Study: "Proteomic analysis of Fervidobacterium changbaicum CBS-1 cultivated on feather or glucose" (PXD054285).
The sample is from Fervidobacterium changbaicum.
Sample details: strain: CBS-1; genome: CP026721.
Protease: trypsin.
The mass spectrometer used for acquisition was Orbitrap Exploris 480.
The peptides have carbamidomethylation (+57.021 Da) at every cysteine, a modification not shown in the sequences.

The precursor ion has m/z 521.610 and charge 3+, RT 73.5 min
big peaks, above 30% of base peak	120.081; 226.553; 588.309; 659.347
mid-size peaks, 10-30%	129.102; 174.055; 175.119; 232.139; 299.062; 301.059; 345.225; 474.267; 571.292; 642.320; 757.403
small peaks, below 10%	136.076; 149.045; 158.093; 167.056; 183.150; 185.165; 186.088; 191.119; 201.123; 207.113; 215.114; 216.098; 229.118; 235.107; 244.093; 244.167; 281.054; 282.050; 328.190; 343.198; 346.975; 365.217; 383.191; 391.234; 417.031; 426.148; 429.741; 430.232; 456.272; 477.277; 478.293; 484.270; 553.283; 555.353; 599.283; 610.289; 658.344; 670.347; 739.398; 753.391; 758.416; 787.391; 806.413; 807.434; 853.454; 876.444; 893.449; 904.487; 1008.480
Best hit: VKDLVDSFANELGR
ID confidence: 98%
Modified residues: none
Elemental formula: C68H111N19O23
Monoisotopic mass: 1561.8100 Da
Explained intensity: 57%
Bonds covered: 10 of 13
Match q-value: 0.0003
Species: Fervidobacterium changbaicum
Order not shown by the fragments: V1-D3, L4-V5
Explained peaks: y1 +R = 175.12 | y2 +G = 232.14 | y3 +L = 345.23 | y4 +E = 474.27 | y5 +N = 588.31 | y6 +A = 659.35 | y7 +F = 806.41 | y8 +S = 893.45 | y9 +D = 1008.48 | b3 +VKD = 343.20 | b5 +LV = 555.35 | b7 +DS = 757.40 | b8 +F = 904.49 | y1-NH3 = 158.09 | y2-NH3 = 215.11 | y6-NH3 = 642.32 | b7-H2O = 739.40 | internal AN = 186.09 | internal DL-CO = 201.12 | internal SF-CO = 207.11 | internal NE-CO = 216.10 | internal DL = 229.12 | internal SF = 235.11 | internal NE = 244.09 | immonium F = 120.08